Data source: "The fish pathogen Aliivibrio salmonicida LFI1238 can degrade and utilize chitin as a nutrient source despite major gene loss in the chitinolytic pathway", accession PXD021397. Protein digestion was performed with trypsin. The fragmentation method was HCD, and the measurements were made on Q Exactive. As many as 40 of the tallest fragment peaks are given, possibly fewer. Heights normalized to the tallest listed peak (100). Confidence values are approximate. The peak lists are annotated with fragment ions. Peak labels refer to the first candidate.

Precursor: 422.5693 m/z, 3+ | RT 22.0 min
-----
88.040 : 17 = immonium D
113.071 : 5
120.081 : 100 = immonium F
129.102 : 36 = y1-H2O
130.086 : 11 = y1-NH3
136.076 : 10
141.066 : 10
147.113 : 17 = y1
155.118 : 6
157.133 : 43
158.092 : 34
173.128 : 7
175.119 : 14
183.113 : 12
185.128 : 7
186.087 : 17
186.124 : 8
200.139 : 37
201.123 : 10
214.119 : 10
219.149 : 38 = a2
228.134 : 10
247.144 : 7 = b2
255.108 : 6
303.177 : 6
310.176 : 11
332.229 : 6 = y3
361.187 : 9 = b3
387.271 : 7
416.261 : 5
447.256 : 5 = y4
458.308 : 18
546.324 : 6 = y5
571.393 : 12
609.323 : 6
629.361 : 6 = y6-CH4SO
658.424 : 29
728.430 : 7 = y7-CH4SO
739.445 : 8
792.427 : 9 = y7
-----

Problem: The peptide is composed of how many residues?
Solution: Residues: 11.

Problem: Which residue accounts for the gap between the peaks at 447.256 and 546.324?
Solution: The step is 99.068; valine (V) has residue mass 99.068 and matches it.

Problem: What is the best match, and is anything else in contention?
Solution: FVNIVM[Oxidation]VDGKK
Match confidence: almost certain, 99%
Close rivals: none found

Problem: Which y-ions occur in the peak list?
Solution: y1, y3, y4, y5 and y7.